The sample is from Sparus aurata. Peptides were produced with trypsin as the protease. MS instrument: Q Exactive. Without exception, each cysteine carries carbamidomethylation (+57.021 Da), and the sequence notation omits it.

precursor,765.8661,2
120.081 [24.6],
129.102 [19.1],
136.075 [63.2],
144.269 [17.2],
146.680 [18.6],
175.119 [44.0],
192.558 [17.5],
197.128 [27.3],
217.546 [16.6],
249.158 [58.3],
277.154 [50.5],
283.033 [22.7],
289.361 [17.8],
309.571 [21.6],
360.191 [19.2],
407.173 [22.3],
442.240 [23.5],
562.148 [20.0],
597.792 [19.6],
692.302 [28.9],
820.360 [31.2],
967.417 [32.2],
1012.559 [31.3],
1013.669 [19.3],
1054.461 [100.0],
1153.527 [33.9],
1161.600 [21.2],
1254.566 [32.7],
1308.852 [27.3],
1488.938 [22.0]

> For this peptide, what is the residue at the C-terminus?
Arginine, R.

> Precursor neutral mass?
1529.718 Da = 2 × (m/z − 1.00728).

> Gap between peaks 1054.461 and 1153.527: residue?
The interval measures 99.066 and matches valine (V), residue mass 99.068.

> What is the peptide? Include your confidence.
LYTVSFQEICDR (confident, 99%)

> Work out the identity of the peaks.
175.119: y1 +R, 692.302: y5, 820.360: y6 +Q, 1054.461: y8 +SF, 1153.527: y9 +V, 1254.566: y10 +T, 277.154: b2 +LY, 360.191: b3-H2O, 249.158: a2, 120.081: imm. F, 136.075: imm. Y

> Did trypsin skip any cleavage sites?
No.

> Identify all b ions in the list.
b2.